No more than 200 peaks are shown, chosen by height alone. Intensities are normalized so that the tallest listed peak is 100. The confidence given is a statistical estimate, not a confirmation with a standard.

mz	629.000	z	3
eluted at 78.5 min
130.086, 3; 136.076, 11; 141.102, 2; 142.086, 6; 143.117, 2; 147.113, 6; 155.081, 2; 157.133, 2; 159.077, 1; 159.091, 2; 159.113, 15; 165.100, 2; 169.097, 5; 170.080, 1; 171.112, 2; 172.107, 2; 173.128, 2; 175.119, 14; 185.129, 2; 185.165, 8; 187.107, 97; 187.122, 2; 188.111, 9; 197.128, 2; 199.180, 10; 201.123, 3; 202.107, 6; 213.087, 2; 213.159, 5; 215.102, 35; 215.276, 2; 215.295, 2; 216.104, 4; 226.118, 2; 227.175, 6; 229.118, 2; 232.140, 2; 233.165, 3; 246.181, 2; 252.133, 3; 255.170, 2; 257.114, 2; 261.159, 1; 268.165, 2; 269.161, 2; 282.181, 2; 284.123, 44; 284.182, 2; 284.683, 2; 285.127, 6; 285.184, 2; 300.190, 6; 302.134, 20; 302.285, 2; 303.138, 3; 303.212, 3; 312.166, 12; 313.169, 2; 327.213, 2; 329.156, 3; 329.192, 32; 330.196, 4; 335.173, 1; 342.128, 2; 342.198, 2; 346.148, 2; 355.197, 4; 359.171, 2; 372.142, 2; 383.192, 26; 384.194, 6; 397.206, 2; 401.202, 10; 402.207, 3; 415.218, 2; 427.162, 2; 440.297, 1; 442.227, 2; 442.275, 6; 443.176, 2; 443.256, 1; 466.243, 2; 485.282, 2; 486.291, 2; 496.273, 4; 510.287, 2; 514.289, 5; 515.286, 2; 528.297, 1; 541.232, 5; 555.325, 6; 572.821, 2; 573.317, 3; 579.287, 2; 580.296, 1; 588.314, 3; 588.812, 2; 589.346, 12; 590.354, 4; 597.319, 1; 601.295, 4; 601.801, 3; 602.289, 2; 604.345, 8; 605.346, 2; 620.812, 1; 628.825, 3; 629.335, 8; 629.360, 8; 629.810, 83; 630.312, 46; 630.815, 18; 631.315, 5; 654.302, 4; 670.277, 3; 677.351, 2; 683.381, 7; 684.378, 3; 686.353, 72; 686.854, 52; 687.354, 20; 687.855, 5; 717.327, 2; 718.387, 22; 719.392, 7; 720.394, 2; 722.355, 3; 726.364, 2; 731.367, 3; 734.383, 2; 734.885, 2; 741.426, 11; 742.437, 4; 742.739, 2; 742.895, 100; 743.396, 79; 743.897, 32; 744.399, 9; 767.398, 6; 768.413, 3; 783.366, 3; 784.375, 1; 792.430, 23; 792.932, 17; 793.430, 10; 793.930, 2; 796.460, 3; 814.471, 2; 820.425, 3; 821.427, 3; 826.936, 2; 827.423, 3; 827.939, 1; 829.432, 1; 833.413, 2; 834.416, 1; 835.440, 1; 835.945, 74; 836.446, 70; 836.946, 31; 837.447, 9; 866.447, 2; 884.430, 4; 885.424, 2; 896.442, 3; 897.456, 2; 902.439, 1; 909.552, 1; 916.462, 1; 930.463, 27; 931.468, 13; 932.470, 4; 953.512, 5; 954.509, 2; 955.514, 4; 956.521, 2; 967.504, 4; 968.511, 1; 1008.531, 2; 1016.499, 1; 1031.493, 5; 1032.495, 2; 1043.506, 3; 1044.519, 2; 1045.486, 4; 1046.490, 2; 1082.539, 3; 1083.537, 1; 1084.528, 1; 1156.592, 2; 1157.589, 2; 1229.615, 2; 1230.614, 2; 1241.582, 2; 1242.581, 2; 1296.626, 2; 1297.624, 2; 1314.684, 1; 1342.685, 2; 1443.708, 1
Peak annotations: 143.117: internal LG-CO | 155.081: internal PG | 165.100: y3++ | 171.112: internal LG | 175.119: y1 | 185.165: internal VL-CO | 187.107: a2 | 188.111: a2 iso1 | 199.180: internal LL-CO | 213.087: internal DP | 213.159: internal VL | 215.102: b2 | 216.104: b2 iso1 | 227.175: internal LL | 232.140: y2 | 233.165: internal FI-CO | 261.159: internal FI | 268.165: internal IPG | 282.181: internal SVL-H2O | 284.123: b3-H2O | 285.127: b3-H2O iso1 | 300.190: internal SVL | 302.134: b3 | 303.138: b3 iso1 | 312.166: y3-NH3 | 313.169: y3-NH3 iso1 | 327.213: internal LGR | 329.156: internal GRD | 329.192: y3 | 330.196: y3 iso1 | 342.128: internal PDE | 383.192: b4-H2O | 384.194: b4-H2O iso1 | 401.202: b4 | 402.207: b4 iso1 | 440.297: internal LLGR | 442.275: y4 | 486.291: a5 | 496.273: b5-H2O | 514.289: b5 | 589.346: y5 | 590.354: y5 iso1 | 601.295: y10++ | 601.801: y10++ iso1 | 677.351: y12-H2O++ | 686.353: y12++ | 686.854: y12++ iso1 | 687.354: y12++ iso2 | 687.855: y12++ iso3 | 718.387: y6 | 719.392: y6 iso1 | 720.394: y6 iso2 | 722.355: b13++ | 734.383: y13-NH3++ | 734.885: y13-NH3++ iso1 | 742.895: y13++ | 743.396: y13++ iso1 | 743.897: y13++ iso2 | 744.399: y13++ iso3 | 792.430: y14++ | 792.932: y14++ iso1 | 793.430: y14++ iso2 | 793.930: y14++ iso3 | 826.936: y15-H2O++ | 827.423: b15++ | 833.413: y7 | 834.416: y7 iso1 | 835.945: y15++ | 836.446: y15++ iso1 | 836.946: y15++ iso2 | 837.447: y15++ iso3 | 930.463: y8 | 931.468: y8 iso1 | 932.470: y8 iso2 | 955.514: b9 | 956.521: b9 iso1 | 1045.486: y9 | 1046.490: y9 iso1 | 1241.582: y11-NH3 | 1242.581: y11-NH3 iso1 | 1443.708: b13
Match: DVSVLLGRDPDEFIPGR
How sure: secure, 99%
Other contenders: none
Elemental formula: C83H133N23O27 | Calculated mass: 1883.9741 Da | Explained intensity: 70% | Cleavages seen: 14 of 16 | Order not fixed by the main ion series: D1-V2, L6-G7

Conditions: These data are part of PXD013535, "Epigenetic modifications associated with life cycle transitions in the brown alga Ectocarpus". The biological source of the sample is Ectocarpus siliculosus. The sample: strain: Ec32; material: histones from isolated nuclei; extract: acid-extracted histones, SDS-PAGE gel band, protease digest. Peptides were produced with trypsin as the protease. The spectra come from Q Exactive HF-X, and fragmentation was by HCD.